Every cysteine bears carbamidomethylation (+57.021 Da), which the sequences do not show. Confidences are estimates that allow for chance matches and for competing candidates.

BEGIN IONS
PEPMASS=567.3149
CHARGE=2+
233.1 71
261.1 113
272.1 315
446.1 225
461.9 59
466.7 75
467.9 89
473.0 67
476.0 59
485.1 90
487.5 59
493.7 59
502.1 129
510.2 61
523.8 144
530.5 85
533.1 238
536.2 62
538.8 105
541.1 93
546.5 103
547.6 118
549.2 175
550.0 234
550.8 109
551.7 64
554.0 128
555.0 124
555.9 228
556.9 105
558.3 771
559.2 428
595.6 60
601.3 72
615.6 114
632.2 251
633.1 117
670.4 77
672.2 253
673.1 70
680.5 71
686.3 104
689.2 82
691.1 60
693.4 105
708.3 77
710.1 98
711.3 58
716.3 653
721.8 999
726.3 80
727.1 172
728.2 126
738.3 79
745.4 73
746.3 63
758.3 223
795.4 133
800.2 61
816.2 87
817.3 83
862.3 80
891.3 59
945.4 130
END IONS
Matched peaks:
ion	m/z
y3+	446.1
y4+	533.1
y5+	632.2
y6+	745.4
y7+	816.2
y8+	945.4
b5+	502.1
b6+	601.3
precursor-H2O++	558.3
y5+ isotope	633.1
Sequences that fit:
* TSEAIVSWIK, probability 98%
Chemical formula: C52H84N12O16
Precursor error: +2.1 ppm
Cleavages seen: 6 of 9
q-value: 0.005
Source protein: Protein disulfide-isomerase (KP509_28G020200, A0A8T2RBT0)
Stretches of unproven order: T1-S2, W8-K10

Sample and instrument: Species of origin: Ceratopteris richardii. Sample details: run type: fraction series; material: frond extract; extract: native extract, size exclusion chromatography. Digestion protease: trypsin. The data come from Orbitrap Fusion. Fragment m/z values are accurate only to about 0.5.